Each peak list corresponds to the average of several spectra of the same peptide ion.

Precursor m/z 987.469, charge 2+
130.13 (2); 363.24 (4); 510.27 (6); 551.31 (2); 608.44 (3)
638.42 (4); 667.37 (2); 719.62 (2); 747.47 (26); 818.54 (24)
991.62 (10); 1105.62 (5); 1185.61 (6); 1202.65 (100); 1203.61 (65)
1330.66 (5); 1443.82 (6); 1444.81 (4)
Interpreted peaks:
363.24,y3
747.47,y7
818.54,y8
1105.62,y11
1202.65,y12
1330.66,y13
1443.82,y14
130.13,y1-NH3
1185.61,y12-NH3
1203.61,y12 13C
1444.81,y14 13C
Ranked matches:
1. VSTNELQPN[Deamidated]GDAPISSTDK, 0.90
Calculated monoisotopic mass: 1972.9225 Da | Bond coverage: 7 of 18 | Order not shown by the fragments: V1-E5, N9-D11, P13-S16, T17-K19

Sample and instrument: Sample from Zea mays. The spectra were recorded with HCD fragmentation. Fragment masses are of low resolution, good to about 0.5 m/z.